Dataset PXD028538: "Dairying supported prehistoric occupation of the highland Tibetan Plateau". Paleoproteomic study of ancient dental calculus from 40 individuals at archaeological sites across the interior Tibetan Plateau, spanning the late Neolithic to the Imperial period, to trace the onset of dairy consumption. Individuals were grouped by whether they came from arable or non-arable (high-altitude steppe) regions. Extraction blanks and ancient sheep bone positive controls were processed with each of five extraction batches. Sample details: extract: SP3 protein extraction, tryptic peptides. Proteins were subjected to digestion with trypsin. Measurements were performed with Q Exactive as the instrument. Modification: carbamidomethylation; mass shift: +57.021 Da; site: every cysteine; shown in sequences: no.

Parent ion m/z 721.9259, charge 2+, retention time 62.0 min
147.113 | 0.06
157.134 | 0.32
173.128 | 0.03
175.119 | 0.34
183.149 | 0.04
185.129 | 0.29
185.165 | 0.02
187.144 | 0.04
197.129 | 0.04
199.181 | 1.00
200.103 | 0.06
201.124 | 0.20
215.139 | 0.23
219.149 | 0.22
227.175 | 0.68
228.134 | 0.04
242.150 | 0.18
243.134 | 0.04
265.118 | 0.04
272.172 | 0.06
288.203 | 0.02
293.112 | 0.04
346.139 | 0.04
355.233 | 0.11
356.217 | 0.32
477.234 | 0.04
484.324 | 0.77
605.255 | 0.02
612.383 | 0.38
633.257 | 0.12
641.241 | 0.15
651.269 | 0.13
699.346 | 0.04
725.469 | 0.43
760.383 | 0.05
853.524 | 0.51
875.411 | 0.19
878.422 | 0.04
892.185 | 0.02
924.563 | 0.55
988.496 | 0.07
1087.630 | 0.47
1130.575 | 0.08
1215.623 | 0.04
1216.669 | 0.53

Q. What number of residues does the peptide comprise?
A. 12 residues.

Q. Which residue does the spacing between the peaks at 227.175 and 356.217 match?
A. The two peaks differ by 129.042; this matches glutamate (E), residue mass 129.043.

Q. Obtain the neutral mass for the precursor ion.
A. 1441.837 Da, i.e. (m/z − 1.00728) × 2.

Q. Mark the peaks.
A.
175.119 y1+ +R
288.203 y2+ +L
484.324 y4+ +PV
612.383 y5+ +Q
725.469 y6+ +L
853.524 y7+ +Q
924.563 y8+ +A
1087.630 y9+ +Y
1216.669 y10+ +E
227.175 b2+ +LI
356.217 b3+ +E
199.181 a2+
197.129 internal PV
200.103 internal AQ
215.139 internal IE-CO
242.150 internal QL
243.134 internal IE
265.118 internal EY-CO
293.112 internal EY
477.234 internal IEYA

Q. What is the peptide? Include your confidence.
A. LIEYAQLQPVLR (90%)